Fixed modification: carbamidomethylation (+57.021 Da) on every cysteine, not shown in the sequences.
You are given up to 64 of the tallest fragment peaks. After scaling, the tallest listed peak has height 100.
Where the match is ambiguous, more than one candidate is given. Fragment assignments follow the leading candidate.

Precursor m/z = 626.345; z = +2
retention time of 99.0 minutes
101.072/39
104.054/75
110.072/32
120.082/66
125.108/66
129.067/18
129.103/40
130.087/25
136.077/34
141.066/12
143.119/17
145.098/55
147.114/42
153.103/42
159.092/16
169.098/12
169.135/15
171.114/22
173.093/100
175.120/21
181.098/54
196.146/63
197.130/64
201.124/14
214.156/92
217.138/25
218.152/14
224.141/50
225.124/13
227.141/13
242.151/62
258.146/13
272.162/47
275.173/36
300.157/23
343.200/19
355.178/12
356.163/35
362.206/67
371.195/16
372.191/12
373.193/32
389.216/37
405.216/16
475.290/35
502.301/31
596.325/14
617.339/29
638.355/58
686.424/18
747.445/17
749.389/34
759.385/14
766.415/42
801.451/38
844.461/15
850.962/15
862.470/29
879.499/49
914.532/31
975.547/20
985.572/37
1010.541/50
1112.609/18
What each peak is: 147.114 = y1, 218.152 = y2, 275.173 = y3, 362.206 = y4, 475.290 = y5, 638.355 = y6, 766.415 = y7, 879.499 = y8, 1010.541 = y9, 242.151 = b2, 373.193 = b3, 129.103 = y1-H2O, 130.087 = y1-NH3, 201.124 = y2-NH3, 258.146 = y3-NH3, 749.389 = y7-NH3, 862.470 = y8-NH3, 224.141 = b2-H2O, 225.124 = b2-NH3, 355.178 = b3-H2O, 356.163 = b3-NH3, 596.325 = b5-H2O, 759.385 = b6-H2O, 101.072 = a1, 214.156 = a2, 617.339 = precursor-H2O(2+), 129.067 = int. GA, 405.216 = int. LQY, 104.054 = imm(M), 136.077 = imm(Y)
Top hit: QLMLQYLSGAK, 99%
Mods: none | Calculated monoisotopic mass: 1250.6693 Da | Matched intensity: 50% | Backbone bonds with an ion: 9 of 10 | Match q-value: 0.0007 | Source protein: Altered inheritance of mitochondria protein 18, mitochondrial (CAALFM_C307940WA, A0A1D8PKW5) | Protein positions: 210-220 | Neutral mass: 1250.675 Da

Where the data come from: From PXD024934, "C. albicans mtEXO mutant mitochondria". Sample: Candida albicans. Sample conditions: material: isolated mitochondria; extract: FASP trypsin digest. The peptides come from proteins digested with trypsin. Instrument = LTQ Orbitrap Elite; fragmentation = HCD.